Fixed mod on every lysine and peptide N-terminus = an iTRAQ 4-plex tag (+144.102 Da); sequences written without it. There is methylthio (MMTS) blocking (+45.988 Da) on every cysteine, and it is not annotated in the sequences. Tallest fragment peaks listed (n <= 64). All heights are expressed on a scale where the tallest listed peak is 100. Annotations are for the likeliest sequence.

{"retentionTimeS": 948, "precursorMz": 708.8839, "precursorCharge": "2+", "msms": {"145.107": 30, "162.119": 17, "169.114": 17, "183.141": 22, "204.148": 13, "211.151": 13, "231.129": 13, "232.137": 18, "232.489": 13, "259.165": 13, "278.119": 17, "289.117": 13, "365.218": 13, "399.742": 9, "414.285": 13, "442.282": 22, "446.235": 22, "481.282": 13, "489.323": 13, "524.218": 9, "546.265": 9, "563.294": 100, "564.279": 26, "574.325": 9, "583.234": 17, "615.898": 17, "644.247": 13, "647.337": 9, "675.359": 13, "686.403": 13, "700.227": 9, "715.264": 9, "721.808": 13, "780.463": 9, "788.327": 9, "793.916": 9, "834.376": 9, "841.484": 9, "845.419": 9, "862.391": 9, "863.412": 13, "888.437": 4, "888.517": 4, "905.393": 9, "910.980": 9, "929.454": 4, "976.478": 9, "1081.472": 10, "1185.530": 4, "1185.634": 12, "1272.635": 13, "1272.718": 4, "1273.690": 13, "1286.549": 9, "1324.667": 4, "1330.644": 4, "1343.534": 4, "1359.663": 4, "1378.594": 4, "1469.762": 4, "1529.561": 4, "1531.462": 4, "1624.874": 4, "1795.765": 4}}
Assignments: {"563.294": "y4", "862.391": "y7", "1185.634": "y10", "232.137": "b1", "442.282": "b3", "546.265": "y4-NH3", "204.148": "a1", "414.285": "a3", "145.107": "tag ion"}
Peptide: SPLLPSDPYQR, probability 90%
Chemical formula: C61[13C]3H101N16[15N]O19
Monoisotopic mass: 1415.7531 Da
Bond coverage: 4 of 10
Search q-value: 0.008
Precursor neutral mass: 1415.753 Da
Order not fixed by the main ion series: P2-L3, P5-D7, P8-R11

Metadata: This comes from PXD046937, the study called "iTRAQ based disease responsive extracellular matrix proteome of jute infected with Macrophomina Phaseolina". Species sampled: Corchorus olitorius. The sample: run type: fraction series; material: seedling extracellular matrix; extract: CaCl2-extracted cell wall proteins; itraq mix: uninfected control (114), Macrophomina phaseolina infected 24 h (115), 48 h (116), 96 h (117); fraction: SCX fraction 5. The peptides come from proteins digested with trypsin. The experiment used TripleTOF 6600 as its mass spectrometer.